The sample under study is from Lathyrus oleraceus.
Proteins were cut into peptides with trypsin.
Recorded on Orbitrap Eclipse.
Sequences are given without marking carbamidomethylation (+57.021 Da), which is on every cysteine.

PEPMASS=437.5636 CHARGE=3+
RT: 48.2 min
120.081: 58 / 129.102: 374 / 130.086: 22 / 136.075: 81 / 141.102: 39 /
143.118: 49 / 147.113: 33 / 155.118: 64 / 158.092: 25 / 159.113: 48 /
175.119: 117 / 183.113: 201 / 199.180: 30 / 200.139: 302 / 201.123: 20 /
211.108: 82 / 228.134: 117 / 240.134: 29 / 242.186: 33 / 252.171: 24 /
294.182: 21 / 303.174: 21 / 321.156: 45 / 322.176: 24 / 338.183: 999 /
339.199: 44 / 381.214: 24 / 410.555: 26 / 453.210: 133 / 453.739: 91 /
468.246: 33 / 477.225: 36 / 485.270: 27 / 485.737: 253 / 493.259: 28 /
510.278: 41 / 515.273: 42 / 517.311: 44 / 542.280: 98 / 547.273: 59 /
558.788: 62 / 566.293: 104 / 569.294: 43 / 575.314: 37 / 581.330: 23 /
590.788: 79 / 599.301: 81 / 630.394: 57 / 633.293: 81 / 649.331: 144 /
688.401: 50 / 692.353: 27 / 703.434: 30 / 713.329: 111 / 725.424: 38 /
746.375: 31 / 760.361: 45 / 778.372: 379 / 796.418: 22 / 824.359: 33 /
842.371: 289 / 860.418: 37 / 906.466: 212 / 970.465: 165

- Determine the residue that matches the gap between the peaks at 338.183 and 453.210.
  The residue mass of aspartate (D) is 115.027, which matches the gap of 115.027.

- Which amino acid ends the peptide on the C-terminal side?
  Arginine, written R.

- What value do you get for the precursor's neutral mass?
  Result 1309.669 Da; calc: (m/z − 1.00728) × 3.

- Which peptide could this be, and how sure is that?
    LNIKEM(ox)LDYR, almost certain, 99%

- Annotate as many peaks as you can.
  136.08: immonium Y; 158.09: y1-NH3; 175.12: y1; 200.14: a2; 211.11: b2-NH3; 228.13: b2; 242.19: IK internal; 321.16: y2-NH3; 338.18: y2; 453.21: y3; 453.74: y7-CH4SO(2+); 477.23: y7-NH3(2+); 485.27: NIKE internal; 485.74: y7(2+); 510.28: y8-CH4SO(2+); 542.28: y8(2+); 566.29: y4; 581.33: b5-NH3; 590.79: y9-NH3(2+); 599.30: y9(2+); 649.33: y5-CH4SO; 713.33: y5; 778.37: y6-CH4SO; 824.36: y6-H2O; 842.37: y6; 906.47: y7-CH4SO; 970.47: y7